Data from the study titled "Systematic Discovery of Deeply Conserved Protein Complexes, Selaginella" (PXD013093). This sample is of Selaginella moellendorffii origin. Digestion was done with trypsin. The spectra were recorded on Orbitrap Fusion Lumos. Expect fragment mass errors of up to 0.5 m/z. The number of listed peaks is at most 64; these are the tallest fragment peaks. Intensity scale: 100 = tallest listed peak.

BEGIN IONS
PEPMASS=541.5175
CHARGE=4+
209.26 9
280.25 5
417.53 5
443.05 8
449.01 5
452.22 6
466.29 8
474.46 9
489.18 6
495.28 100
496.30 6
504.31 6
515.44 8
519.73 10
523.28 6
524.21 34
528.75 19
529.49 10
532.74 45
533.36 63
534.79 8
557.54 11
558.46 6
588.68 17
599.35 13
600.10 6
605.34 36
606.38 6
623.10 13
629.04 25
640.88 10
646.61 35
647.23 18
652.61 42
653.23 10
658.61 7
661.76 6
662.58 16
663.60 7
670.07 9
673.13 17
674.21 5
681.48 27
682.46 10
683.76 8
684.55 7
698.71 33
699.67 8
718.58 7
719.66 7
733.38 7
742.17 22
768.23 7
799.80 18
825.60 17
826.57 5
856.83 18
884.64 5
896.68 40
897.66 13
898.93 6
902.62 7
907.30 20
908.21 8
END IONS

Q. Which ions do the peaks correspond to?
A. 474.46 [y3], 588.68 [y9 2+], 670.07 [y10 2+], 742.17 [y12 2+], 799.80 [y13 2+], 856.83 [y14 2+], 907.30 [y15 2+], 605.34 [y15 3+], 629.04 [y16 3+], 652.61 [y17 3+], 209.26 [b2], 280.25 [b3], 452.22 [b5], 681.48 [b7], 825.60 [b9], 698.71 [y5 or y11 2+], 682.46 [b7 M+1], 826.57 [b9 M+1]

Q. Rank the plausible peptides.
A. AHAATNDSGYHQLVSHWLR, 99%

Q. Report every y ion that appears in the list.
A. y3, y9, y10, y12, y13, y14, y15, y16 and y17.

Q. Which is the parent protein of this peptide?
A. Lipoxygenase (SELMODRAFT_446635, D8ST62), residues 488 to 506; it is shared, with other genes numbering 3.